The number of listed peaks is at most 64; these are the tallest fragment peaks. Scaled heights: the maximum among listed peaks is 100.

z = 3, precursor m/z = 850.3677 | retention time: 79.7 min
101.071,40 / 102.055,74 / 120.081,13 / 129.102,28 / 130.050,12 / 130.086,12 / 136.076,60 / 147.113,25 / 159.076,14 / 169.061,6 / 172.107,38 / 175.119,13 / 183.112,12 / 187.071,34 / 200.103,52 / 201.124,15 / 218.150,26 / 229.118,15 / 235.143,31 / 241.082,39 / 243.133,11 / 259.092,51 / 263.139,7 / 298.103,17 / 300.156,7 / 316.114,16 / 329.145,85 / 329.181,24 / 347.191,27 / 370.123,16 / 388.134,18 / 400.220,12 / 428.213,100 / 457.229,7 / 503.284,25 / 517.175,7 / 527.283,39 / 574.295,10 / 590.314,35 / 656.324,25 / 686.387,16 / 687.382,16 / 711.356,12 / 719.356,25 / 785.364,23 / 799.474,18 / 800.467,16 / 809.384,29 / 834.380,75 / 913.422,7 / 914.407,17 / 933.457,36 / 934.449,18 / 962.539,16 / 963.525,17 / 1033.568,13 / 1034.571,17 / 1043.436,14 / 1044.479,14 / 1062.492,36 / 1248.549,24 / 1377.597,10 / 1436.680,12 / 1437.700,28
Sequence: [+57.0215]-AAEVVEEEEEEGEEVDESGVEAK
Certainty: favoured
Annotated peaks: y(1) = 147.11, y(2) = 218.15, y(3) = 347.19, y(5) = 503.28, y(6) = 590.31, y(7) = 719.36, y(8) = 834.38, y(9) = 933.46, y(10) = 1062.49, y(12) = 1248.55, y(13) = 1377.60, b(2) = 200.10, b(3) = 329.15, b(4) = 428.21, b(5) = 527.28, b(6) = 656.32, b(7) = 785.36, b(8) = 914.41, y(1)-H2O = 129.10, y(1)-NH3 = 130.09, y(2)-NH3 = 201.12, y(3)-H2O = 329.18, y(10)-H2O = 1044.48, a(1) = 101.07, a(2) = 172.11, a(4) = 400.22, internal EG-CO = 159.08, internal EG-H2O = 169.06, internal EG = 187.07, internal EV = 229.12, internal EE-H2O = 241.08, internal EE = 259.09, internal EEG-H2O = 298.10, internal AEV = 300.16, internal EEG = 316.11, internal EEE-H2O = 370.12, internal EEE = 388.13, internal EVVE = 457.23, internal EEEE = 517.18, E immonium = 102.06

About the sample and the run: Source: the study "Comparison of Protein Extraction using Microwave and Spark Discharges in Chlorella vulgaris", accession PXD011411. This one is from Chlorella vulgaris. The peptides result from digestion with trypsin. Mass spectrometer Q Exactive, fragmentation HCD.